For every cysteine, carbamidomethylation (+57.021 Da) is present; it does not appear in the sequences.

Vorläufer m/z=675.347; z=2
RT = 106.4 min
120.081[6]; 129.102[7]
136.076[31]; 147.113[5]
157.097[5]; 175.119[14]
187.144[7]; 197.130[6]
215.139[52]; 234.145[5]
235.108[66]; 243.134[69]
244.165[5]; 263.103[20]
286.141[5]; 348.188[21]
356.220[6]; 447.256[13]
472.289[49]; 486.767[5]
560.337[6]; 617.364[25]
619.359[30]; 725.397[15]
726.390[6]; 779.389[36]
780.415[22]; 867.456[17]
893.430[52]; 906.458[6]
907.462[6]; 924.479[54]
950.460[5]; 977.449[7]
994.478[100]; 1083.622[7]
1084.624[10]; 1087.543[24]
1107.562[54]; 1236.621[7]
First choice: LEITNCFPTVR (confident, 99%)
Calculated mass: 1348.6809 Da
Explained intensity: 54%
Cleavages seen: 7 of 10
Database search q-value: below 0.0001
Source protein: Eukaryotic translation initiation factor 3 subunit H (eif-3.H, O01974)
Residues: 60-70
Species: Caenorhabditis elegans
Precursor neutral mass: 1348.679 Da
Order not fixed by the main ion series: L1-E2, P8-V10
Marked peaks:
175.12  y1
472.29  y4
619.36  y5
779.39  y6
893.43  y7
994.48  y8
1107.56  y9
243.13  b2
356.22  b3
977.45  y8-NH3
215.14  a2
120.08  imm(F)
Looks chimeric with: DFYGSYGLVNSK (2+), giving y1 147.11, y2 234.15, b2 263.10, y3 348.19, y4 447.26, y5 560.34, y6 617.36, y8 867.46, y9 924.48, y10 1087.54

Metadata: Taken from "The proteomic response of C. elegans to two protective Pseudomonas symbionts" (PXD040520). Source species: Caenorhabditis elegans. Sample conditions: material: whole body; genotype: wild type; treatment: Escherichia coli OP50 (control); time: 12 h post L4 (young adult); medium: peptone-free medium plates. The digest was prepared with trypsin. Precursors were fragmented using HCD; instrument: Orbitrap Fusion Lumos.